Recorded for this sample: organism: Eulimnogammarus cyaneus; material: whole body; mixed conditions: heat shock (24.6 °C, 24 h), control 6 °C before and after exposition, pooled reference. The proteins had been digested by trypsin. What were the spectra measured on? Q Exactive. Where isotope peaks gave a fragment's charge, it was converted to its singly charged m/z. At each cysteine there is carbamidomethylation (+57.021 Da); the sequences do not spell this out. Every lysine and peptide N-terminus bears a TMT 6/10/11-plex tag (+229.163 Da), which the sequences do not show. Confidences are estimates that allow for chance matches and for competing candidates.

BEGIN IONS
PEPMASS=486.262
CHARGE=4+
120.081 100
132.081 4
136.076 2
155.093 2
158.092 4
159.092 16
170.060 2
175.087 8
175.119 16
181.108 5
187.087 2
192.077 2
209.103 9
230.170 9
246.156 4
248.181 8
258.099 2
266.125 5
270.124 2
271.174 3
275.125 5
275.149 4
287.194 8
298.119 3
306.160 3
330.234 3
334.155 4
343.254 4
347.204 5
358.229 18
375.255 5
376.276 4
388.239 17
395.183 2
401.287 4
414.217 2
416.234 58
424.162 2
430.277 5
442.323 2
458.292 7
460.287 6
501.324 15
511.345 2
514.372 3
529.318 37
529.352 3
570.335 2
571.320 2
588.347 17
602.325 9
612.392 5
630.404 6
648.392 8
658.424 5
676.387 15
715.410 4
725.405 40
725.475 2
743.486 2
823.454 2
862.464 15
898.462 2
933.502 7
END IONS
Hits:
1. GELFFWAHHQLTAR: 0.99
Formula: C89[13C]4H133N24[15N]O21
Matched intensity: 75%
Backbone bonds with an ion: 13 of 13
Neutral mass: 1941.019 Da
Stretches of unproven order: none
Fragment matches: {"175.12": "y1 +R", "246.16": "y2 +A", "347.20": "y3 +T", "460.29": "y4 +L", "588.35": "y5 +Q", "725.41": "y6 +H", "862.46": "y7 +H", "933.50": "y8 +A", "287.19": "b1 +G", "416.23": "b2 +E", "529.32": "b3 +L", "676.39": "b4 +F", "823.45": "b5 +F", "158.09": "y1-NH3", "570.34": "y5-H2O", "571.32": "y5-NH3", "388.24": "a2", "501.32": "a3", "648.39": "a4", "181.11": "internal AH-CO", "209.10": "internal AH", "266.13": "internal HQ", "275.13": "internal HH", "306.16": "internal FW-CO", "334.16": "internal FW", "395.18": "internal WAH", "120.08": "imm(F)", "159.09": "imm(W)", "230.17": "tag ion"}